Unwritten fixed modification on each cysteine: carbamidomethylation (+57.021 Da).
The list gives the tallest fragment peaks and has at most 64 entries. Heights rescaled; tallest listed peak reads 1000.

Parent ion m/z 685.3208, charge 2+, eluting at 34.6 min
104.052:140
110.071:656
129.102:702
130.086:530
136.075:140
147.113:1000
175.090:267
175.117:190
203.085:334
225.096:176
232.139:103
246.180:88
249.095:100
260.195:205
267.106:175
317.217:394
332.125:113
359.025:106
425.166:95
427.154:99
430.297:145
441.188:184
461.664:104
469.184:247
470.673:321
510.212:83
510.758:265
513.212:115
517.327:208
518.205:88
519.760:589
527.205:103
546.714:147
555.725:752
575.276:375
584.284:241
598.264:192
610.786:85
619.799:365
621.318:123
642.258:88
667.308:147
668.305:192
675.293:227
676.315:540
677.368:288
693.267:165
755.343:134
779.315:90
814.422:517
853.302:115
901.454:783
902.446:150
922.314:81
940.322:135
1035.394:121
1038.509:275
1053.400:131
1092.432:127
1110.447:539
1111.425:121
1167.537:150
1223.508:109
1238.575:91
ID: MAEHSHCSLGIK, almost certain, 99%
Modified residues: only the fixed ones
Formula: C56H92N18O18S2
Calculated mass: 1368.6278 Da
Mass error: -0.6 ppm
Share of listed intensity explained: 85%
Cleavages seen: 11 of 11
Source protein: Acyl-coenzyme A synthetase ACSM2, mitochondrial (Acsm2, Q8K0L3)
Measured neutral mass: 1368.627 Da
Residues whose order the peaks leave open: none
Fragment annotation: 104.05 Imm-M, 110.07 Imm-H, 129.10 y1-H2O, 130.09 y1-NH3, 147.11 y1, 175.09 a2, 203.09 b2, 225.10 int. HS, 249.10 int. EH-H2O, 260.20 y2, 267.11 int. EH, 317.22 y3, 332.13 b3, 427.15 b7++, 430.30 y4, 441.19 a4, 461.66 b8-H2O++, 469.18 b4, 470.67 b8++, 510.76 y9-H2O++, 517.33 y5, 518.21 b9-H2O++, 519.76 y9++, 527.21 b9++, 546.71 b10-H2O++, 555.73 b10++, 575.28 y10-H2O++, 584.28 y10++, 610.79 y11-H2O++, 619.80 y11++, 676.32 parent-H2O++, 677.37 y6, 693.27 b6, 814.42 y7, 853.30 b7, 901.45 y8, 922.31 b8-H2O, 940.32 b8, 1035.39 b9-H2O, 1038.51 y9, 1053.40 b9, 1092.43 b10-H2O, 1110.45 b10, 1167.54 y10, 1223.51 b11, 1238.58 y11

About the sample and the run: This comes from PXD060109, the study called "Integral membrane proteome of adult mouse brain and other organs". The sample originates from Mus musculus. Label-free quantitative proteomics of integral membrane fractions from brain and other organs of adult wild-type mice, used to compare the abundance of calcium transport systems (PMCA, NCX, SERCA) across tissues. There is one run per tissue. Conditions of this sample: genotype: wild type; material: kidney; extract: integral membrane fraction (carbonate-extracted); time: adult. Proteins were subjected to digestion with trypsin.